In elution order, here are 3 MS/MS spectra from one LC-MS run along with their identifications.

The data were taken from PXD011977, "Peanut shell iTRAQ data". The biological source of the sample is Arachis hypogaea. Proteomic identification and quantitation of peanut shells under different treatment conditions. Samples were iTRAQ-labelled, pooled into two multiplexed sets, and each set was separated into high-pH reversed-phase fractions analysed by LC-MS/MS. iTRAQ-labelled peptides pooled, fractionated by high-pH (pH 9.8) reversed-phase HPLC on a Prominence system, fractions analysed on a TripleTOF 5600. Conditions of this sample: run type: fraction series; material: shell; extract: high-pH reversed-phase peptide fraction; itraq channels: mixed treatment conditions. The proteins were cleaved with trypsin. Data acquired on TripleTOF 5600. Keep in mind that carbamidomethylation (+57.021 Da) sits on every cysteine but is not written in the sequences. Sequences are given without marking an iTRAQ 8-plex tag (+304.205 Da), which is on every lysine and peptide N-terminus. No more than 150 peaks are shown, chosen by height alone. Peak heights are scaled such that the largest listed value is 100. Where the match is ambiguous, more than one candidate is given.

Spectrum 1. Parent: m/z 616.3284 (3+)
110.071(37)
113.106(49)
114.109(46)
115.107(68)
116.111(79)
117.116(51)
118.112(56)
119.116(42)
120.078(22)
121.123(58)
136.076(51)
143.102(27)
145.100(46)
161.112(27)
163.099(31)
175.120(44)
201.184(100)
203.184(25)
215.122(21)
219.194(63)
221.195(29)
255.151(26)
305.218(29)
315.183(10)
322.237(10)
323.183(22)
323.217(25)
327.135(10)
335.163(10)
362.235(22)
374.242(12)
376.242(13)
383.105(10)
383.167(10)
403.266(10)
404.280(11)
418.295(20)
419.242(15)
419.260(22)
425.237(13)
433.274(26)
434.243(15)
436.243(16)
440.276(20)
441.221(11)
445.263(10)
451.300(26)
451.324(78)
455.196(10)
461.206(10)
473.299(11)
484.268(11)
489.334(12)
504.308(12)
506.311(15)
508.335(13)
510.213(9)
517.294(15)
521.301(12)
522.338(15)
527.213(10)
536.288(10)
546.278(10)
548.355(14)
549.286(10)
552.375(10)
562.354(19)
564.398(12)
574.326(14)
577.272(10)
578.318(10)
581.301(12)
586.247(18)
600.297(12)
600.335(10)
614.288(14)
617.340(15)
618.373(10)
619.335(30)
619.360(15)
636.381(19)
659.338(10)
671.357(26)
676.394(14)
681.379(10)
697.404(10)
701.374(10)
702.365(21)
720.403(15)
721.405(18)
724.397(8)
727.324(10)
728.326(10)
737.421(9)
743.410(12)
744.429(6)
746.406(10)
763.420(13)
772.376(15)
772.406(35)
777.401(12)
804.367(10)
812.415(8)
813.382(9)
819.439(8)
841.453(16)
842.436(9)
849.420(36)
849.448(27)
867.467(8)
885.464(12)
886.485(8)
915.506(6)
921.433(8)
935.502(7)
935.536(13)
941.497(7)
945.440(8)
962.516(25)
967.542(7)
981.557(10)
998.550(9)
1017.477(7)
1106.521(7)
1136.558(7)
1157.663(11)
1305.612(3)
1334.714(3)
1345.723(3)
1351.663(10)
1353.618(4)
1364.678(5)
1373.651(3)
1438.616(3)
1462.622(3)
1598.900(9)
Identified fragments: y1 +R (175.120); y6 (671.357); y7 +T (772.406); y8 +L (885.464); y9 +L (998.550); b1 +G (362.235); b2 +A (433.274); b3 +A (504.308); b4 +D (619.335); b6 +TE (849.420); b7 +L (962.516); y2-NH3 (255.151); y8-H2O (867.467); y8-H2O 2+ (434.243); y9-NH3 (981.557); b5-H2O (702.365); reporter (113.106); reporter (114.109); reporter (115.107); reporter (116.111); reporter (117.116); reporter (118.112); reporter (119.116); reporter (121.123)
Possible peptides:
  GAADTELLTAAEQPR [high, 99%]
Error: -5.7 ppm; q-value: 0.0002; Precursor neutral mass: 1845.963 Da

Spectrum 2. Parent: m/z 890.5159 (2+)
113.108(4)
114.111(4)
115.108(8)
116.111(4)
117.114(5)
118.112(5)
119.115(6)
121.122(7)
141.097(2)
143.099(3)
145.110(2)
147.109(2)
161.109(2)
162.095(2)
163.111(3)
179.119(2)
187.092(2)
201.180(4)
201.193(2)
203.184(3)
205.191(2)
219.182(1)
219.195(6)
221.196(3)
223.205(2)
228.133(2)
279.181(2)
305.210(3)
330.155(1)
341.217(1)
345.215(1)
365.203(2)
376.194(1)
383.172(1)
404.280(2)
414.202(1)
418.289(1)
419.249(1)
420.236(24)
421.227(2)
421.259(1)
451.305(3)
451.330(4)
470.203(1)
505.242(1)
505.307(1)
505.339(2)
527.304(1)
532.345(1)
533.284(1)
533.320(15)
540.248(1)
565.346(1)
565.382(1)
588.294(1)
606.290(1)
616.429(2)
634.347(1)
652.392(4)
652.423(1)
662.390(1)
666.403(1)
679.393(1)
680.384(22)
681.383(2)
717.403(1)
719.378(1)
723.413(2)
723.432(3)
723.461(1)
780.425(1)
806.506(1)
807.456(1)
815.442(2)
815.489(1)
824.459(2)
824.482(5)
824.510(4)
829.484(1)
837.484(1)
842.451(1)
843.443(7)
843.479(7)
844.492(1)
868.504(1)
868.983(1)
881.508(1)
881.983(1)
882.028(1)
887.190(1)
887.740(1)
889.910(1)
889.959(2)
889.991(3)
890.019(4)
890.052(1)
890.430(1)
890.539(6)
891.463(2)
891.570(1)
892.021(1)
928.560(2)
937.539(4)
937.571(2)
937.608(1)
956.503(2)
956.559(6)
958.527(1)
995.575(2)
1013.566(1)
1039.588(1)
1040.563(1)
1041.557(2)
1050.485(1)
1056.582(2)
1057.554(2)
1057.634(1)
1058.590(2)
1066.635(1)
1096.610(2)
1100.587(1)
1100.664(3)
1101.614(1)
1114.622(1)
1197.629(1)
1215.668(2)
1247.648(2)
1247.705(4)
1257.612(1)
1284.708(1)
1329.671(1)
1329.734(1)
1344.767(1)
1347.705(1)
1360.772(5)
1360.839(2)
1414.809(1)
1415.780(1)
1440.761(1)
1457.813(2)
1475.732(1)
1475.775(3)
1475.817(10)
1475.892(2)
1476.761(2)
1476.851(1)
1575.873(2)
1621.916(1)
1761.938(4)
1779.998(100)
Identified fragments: y3 +TNK (666.403); y4 +G (723.432); y5 +T (824.482); y6 +I (937.571); y8 +FY (1247.705); y9 +I (1360.772); b1 +D (420.236); b2 +I (533.320); b3 +F (680.384); b4 +Y (843.443); b7 +ITG (1114.622); b8 +T (1215.668); b9 +N (1329.671); y5-NH3 (807.456); b3-H2O (662.390); b6-H2O (1039.588); b7-H2O (1096.610); b8-H2O (1197.629); a3 (652.392); precursor-H2O 2+ (881.508); precursor-NH3 2+ (881.983); precursor (1779.998); intact tag (305.210); reporter (113.108); reporter (114.111); reporter (115.108); reporter (116.111); reporter (117.114); reporter (118.112); reporter (119.115); reporter (121.122); b3 iso1 (681.383)
Possible peptides:
  DIFYITGTNK [high, 99%]
Error: +8.1 ppm; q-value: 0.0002; Precursor neutral mass: 1779.017 Da

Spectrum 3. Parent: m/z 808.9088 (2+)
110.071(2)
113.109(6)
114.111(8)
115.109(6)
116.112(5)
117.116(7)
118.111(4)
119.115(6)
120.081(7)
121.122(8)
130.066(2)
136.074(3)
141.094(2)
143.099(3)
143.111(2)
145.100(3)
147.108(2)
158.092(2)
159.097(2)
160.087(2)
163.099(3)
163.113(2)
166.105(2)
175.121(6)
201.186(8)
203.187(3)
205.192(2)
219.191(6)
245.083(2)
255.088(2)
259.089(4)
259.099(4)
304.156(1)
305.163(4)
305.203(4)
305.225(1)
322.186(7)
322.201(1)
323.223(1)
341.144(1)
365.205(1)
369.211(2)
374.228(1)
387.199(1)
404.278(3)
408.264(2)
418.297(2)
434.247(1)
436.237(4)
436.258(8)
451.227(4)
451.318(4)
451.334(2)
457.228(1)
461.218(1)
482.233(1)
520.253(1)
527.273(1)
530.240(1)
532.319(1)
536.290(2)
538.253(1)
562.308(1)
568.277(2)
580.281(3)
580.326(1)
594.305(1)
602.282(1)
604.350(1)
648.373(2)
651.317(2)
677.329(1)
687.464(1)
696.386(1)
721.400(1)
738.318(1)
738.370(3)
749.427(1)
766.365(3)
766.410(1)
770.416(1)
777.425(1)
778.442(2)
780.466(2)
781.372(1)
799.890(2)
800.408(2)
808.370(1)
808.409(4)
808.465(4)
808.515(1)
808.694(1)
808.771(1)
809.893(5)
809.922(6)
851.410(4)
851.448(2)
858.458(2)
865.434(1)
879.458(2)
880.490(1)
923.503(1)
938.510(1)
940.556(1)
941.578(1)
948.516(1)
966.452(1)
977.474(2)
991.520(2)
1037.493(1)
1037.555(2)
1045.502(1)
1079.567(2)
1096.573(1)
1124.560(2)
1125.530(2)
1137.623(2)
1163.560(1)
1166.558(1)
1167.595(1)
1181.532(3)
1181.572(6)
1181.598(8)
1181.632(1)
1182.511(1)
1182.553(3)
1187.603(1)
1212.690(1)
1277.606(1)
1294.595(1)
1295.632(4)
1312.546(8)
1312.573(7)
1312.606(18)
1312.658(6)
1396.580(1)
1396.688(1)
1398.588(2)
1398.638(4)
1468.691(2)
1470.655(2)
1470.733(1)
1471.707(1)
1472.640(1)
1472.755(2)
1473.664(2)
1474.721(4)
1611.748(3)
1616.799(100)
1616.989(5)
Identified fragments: y1 +R (175.121); y2 +F (322.186); y3 +E (451.227); y4 +E (580.281); y5 +A (651.317); y7 +LS (851.410); y9 +SW (1124.560); y10 +G (1181.572); b1 +M (436.258); b5 (879.458); b7 +SA (1037.555); b9 +EE (1295.632); y1-NH3 (158.092); y2-NH3 (305.163); y10-H2O (1163.560); b3-H2O (562.308); b6-H2O (948.516); b9-H2O (1277.606); a1 (408.264); precursor-H2O 2+ (799.890); precursor-NH3 2+ (800.408); reporter (113.109); reporter (114.111); reporter (115.109); reporter (116.112); reporter (117.116); reporter (118.111); reporter (119.115); reporter (121.122)
Possible peptides:
  MGSWLSAEEFR [high, 99%]
Error: +3.7 ppm; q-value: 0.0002; Precursor neutral mass: 1615.803 Da